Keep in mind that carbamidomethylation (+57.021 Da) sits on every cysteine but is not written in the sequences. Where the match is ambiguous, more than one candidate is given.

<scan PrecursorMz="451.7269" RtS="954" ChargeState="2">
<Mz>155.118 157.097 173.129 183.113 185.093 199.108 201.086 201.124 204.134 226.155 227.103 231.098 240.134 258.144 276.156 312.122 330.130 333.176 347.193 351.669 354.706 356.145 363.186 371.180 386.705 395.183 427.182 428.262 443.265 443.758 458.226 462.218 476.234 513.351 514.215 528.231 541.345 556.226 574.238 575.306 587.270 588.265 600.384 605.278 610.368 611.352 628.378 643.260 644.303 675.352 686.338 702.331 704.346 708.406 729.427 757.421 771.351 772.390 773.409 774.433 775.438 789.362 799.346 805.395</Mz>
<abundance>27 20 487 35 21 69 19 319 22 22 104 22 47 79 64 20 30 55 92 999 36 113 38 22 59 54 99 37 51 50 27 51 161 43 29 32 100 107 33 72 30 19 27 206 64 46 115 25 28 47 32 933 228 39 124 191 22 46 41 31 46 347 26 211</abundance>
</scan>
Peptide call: ISPEEAEK
Probability correct: 99%
Competing matches: none found
Calculated mass: 901.4393 Da
Mass error: -0.0 ppm
Bonds covered: 6 of 7
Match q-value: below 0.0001
Source protein: PspA/IM30 family protein (aq_1345, O67361)
Protein positions: 88-95
Species: Aquifex aeolicus
Precursor neutral mass: 901.439 Da
Fragment annotation: y6++ 351.669, y6+ 702.331, a2+ 173.129, y7+ 789.362, b2+ 201.124, y5+ 605.278, y4+ 476.234, internal-PEE 356.145, internal-PEEAE 556.226, internal-PE 227.103, internal-PEEA 427.182, y3+ 347.193, y2-H2O+ 258.144, internal-PE-CO 199.108, y2+ 276.156, y7++ 395.183, b2-H2O+ 183.113, internal-EEA 330.130, y5-H2O+ 587.270, y4-H2O+ 458.226, y7-H2O+ 771.351, internal-SP 185.093, internal-SP-CO 157.097, internal-EEA-H2O 312.122, internal-EA 201.086

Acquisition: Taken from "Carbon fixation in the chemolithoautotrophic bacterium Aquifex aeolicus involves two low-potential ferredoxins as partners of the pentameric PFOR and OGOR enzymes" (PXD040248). Origin (species): Aquifex aeolicus. Experimental condition: strain: VF5; material: cells; medium: SME mineral medium with thiosulfate under H2/CO2; time: late exponential phase; extract: total protein extract (5% SDS), S-Trap digestion. The proteins were cleaved with trypsin. These are HCD spectra acquired on Q Exactive.